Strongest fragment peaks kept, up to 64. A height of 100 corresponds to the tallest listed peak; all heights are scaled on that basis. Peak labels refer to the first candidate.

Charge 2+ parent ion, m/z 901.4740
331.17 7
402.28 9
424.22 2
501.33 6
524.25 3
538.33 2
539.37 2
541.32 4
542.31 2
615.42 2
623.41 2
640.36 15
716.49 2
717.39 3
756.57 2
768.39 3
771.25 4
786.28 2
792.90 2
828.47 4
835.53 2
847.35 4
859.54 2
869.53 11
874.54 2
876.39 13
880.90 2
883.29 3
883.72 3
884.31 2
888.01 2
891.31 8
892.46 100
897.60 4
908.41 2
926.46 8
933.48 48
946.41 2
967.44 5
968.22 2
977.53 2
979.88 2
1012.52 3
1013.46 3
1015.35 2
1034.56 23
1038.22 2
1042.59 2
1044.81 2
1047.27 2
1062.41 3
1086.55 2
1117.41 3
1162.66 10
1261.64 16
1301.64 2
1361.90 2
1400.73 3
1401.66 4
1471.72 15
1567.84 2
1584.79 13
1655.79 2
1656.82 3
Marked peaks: 331.17 [y3]; 402.28 [y4]; 501.33 [y5]; 716.49 [y7]; 876.39 [y8]; 933.48 [y9]; 1034.56 [y10]; 1162.66 [y11]; 1261.64 [y12]; 541.32 [b5]; 640.36 [b6]; 768.39 [b7]; 869.53 [b8]; 926.46 [b9]; 1086.55 [b10]; 1301.64 [b12]; 1400.73 [b13]; 1471.72 [b14]; 1584.79 [b15]; 1655.79 [b16]; 859.54 [y8-NH3]; 835.53 [y16-H2O++]; 424.22 [b4-H2O]; 524.25 [b5-NH3]; 623.41 [b6-NH3]; 908.41 [b9-H2O]; 892.46 [prec-H2O++]; 542.31 [b5 13C]; 1401.66 [b13 13C]
Putative IDs:
- NDVLVVQTGC[+57.0215]SQVALAK: high, 99%
Precursor error: -3.8 ppm
Bond coverage: 11 of 16
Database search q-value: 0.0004
Source protein: Carbon monoxide dehydrogenase (dsmv_0197, S7TNN8)
Residues: 478-494
Order taken from the database: N1-V5, S11-Q12

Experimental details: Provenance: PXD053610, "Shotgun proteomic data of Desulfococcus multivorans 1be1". Species of origin: Desulfococcus multivorans DSM 2059. The sample: strain: 1be1 (DSM 2059); material: cells; extract: whole-cell lysate, tryptic digest (soluble proteins, shotgun). For digestion, trypsin was used. The experiment used Bruker Daltonics amaZon series as its mass spectrometer. Low-resolution MS/MS; allow 0.5 m/z on fragment masses.